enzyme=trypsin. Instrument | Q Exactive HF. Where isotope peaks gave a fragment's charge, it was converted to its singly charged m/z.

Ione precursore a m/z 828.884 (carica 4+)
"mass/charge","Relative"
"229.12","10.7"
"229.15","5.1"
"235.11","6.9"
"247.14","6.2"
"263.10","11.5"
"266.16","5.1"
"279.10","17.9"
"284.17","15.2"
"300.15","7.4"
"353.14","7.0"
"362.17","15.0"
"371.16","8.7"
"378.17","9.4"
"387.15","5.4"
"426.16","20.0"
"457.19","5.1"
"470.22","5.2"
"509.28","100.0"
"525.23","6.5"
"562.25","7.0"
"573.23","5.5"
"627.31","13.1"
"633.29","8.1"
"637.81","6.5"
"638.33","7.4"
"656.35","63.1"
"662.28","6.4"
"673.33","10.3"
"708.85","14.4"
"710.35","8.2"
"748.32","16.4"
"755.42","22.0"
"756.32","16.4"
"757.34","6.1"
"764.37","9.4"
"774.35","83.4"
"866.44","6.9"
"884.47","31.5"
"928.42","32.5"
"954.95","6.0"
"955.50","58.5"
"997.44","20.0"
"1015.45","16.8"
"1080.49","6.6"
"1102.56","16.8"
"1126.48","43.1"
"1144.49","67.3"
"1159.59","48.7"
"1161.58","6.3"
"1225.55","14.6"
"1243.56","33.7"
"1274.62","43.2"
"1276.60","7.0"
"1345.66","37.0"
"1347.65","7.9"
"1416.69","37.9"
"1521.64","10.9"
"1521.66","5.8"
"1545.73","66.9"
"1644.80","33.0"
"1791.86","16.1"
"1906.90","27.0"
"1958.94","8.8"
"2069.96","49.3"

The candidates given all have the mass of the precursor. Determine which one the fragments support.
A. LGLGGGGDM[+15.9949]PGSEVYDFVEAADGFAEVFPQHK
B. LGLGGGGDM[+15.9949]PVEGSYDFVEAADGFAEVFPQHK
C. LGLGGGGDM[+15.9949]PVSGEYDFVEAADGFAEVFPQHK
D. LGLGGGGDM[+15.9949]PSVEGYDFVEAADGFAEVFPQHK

LGLGGGGDM[+15.9949]PGSEVYDFVEAADGFAEVFPQHK, labeled A. In terms of matched b and y ions, the counts are 26 for A, 23 for B, 23 for C and 23 for D.

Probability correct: 99%
Assigned peaks: 284.17 -> y2; 509.28 -> y4; 656.35 -> y5; 755.42 -> y6; 884.47 -> y7; 955.50 -> y8; 1102.56 -> y9; 1159.59 -> y10; 1274.62 -> y11; 637.81 -> y11++; 1345.66 -> y12; 673.33 -> y12++; 1416.69 -> y13; 708.85 -> y13++; 1545.73 -> y14; 1644.80 -> y15; 1791.86 -> y16; 1906.90 -> y17; 2069.96 -> y18; 627.31 -> b8; 774.35 -> b9; 928.42 -> b11; 1015.45 -> b12; 1144.49 -> b13; 1243.56 -> b14; 1521.64 -> b16; 266.16 -> y2-H2O; 866.44 -> y7-H2O; 764.37 -> y14-H2O++; 710.35 -> b9-CH4SO; 997.44 -> b12-H2O; 1080.49 -> b13-CH4SO; 1126.48 -> b13-H2O; 1225.55 -> b14-H2O; 229.12 -> EV internal; 235.11 -> DF-CO internal; 247.14 -> FV internal; 263.10 -> DF internal; 279.10 -> YD internal; 300.15 -> VEA internal; 362.17 -> DFV internal; 371.16 -> PGSE internal; 378.17 -> VYD internal; 387.15 -> EAAD internal; 426.16 -> YDF internal; 470.22 -> PGSEV internal; 525.23 -> VYDF internal; 633.29 -> PGSEVY internal